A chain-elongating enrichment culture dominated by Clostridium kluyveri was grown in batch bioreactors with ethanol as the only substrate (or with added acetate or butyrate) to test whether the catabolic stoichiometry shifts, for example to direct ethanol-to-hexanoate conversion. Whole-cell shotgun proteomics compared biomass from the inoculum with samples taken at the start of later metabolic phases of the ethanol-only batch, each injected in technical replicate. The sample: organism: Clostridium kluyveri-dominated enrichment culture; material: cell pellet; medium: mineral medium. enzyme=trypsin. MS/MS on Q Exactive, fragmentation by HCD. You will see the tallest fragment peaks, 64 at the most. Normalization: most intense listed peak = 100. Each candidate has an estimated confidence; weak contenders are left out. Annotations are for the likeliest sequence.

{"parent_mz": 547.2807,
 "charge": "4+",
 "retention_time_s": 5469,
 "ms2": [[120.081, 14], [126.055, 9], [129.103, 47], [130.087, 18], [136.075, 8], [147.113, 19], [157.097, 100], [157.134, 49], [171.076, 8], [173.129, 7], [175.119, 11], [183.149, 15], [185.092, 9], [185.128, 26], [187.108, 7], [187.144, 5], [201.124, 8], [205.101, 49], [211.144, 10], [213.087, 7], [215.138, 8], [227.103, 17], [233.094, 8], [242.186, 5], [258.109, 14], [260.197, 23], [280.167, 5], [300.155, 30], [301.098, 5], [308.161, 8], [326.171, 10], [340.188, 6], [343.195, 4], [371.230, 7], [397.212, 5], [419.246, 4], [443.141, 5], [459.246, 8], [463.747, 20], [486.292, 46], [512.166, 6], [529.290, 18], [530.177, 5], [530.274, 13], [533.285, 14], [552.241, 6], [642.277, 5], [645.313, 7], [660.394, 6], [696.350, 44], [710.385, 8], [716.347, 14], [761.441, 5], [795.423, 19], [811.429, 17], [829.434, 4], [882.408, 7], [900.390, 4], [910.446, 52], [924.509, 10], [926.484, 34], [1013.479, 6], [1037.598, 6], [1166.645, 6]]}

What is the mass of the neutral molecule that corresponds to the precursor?
2185.094 Da, found by subtracting 1.00728 from the m/z and multiplying the difference by 4.

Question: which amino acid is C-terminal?
Lysine [K].

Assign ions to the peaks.
a2 205.101, y1-H2O 129.103, y4 486.292, y2 260.197, y1 147.113, y1-NH3 130.087, y7 811.429, y8 924.509, y6 710.385, b2 233.094, y3-H2O 371.230, y10 1166.645, internal PEI 340.188, y9 1037.598, y7-H2O^2+ 397.212, y2-H2O 242.186

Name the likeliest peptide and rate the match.
TMQSEDSLKELLTSHPEIK
Est. probability: 99%
Also possible: none found
Further peaks fit a co-eluting peptide: ALDVYNMLR, 2+, precursor 547.79. Ions: y1 175.119, b2 185.128, b3 300.155, y3 419.246, y4 533.285, y5 696.350, y6 795.423, y7 910.446